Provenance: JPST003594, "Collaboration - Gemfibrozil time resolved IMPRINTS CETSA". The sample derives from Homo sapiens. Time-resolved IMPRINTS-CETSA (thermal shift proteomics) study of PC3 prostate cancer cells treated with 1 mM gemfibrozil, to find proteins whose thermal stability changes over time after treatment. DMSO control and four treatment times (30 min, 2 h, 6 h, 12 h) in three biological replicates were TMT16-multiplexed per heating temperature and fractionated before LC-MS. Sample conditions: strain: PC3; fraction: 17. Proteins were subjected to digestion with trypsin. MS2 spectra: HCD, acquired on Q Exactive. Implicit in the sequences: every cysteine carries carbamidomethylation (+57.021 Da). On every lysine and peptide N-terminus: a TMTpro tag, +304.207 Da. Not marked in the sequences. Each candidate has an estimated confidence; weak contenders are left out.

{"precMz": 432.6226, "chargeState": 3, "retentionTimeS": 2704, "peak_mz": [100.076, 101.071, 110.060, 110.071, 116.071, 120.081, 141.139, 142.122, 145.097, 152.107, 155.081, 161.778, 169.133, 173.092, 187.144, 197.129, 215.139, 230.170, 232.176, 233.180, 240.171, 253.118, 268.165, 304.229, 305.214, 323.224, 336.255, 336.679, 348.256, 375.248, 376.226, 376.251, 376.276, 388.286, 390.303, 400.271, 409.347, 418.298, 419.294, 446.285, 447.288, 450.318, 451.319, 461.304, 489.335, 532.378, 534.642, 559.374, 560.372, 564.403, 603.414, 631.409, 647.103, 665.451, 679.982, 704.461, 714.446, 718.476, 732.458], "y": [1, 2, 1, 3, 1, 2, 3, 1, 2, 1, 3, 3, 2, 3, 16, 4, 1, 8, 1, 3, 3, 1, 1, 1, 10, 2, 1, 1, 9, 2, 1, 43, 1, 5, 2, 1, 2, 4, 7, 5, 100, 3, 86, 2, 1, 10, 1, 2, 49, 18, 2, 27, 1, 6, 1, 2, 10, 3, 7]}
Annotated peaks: {"451.319": "y1", "564.403": "y2", "665.451": "y3", "376.251": "b1", "447.288": "b2", "560.372": "b3", "631.409": "b4", "732.458": "b5", "718.476": "y4-18", "714.446": "b5-18", "348.256": "a1", "419.294": "a2", "532.378": "a3", "603.414": "a4", "704.461": "a5", "145.097": "int(AT-28)", "155.081": "int(AT-18)", "173.092": "int(AT)", "187.144": "int(TI-28)", "197.129": "int(TI-18)", "215.139": "int(TI)", "305.214": "whole tag"}
Best match: AAIATIK
Estimated confidence: near certain
Mods: only the fixed ones
Chemical formula: C47[13C]14H108N10[15N]4O15
Error: -0.8 ppm
Explained intensity: 84%
Precursor neutral mass: 1294.846 Da
Peptide ends: one end was not made by the enzyme
Stretches of unproven order: none